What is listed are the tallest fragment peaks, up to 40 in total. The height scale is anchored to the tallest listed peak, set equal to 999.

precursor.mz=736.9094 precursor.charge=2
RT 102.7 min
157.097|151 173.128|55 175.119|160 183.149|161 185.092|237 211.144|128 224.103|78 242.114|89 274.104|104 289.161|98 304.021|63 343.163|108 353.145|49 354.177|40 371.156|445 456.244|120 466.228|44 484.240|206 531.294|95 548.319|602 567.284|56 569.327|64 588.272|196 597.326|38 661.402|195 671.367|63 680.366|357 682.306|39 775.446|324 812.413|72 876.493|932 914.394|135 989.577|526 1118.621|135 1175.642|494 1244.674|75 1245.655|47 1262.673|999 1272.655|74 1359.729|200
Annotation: internal PS-CO = 157.097 | y1 = 175.119 | a2 = 183.149 | internal PS = 185.092 | b2 = 211.144 | internal PSG-H2O = 224.103 | internal PSG = 242.114 | internal SGE = 274.104 | internal PSGE = 371.156 | a5 = 456.244 | b5-H2O = 466.228 | b5 = 484.240 | y4-NH3 = 531.294 | y4 = 548.319 | a6 = 569.327 | b6 = 597.326 | y5 = 661.402 | y12-H2O++ = 671.367 | y12++ = 680.366 | y6 = 775.446 | b8 = 812.413 | y7 = 876.493 | y8 = 989.577 | y9 = 1118.621 | y10 = 1175.642 | y11-NH3 = 1245.655 | y11 = 1262.673 | y12 = 1359.729
Sequence: IPSGEITNLPYLR
Reliability: 0.99
Also possible: none found
Mods: none; Elemental formula: C67H109N17O20; Mass error: +0.5 ppm; Protein match: N-acetylneuraminate synthase (neuB, A0AAI8MNA6)

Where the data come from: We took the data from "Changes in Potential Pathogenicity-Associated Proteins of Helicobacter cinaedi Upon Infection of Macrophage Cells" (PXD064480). Organism: Helicobacter cinaedi CCUG 18818 = ATCC BAA-847. Sample details: strain: ATCC BAA-847. Enzyme: trypsin. Recorded on Q Exactive HF.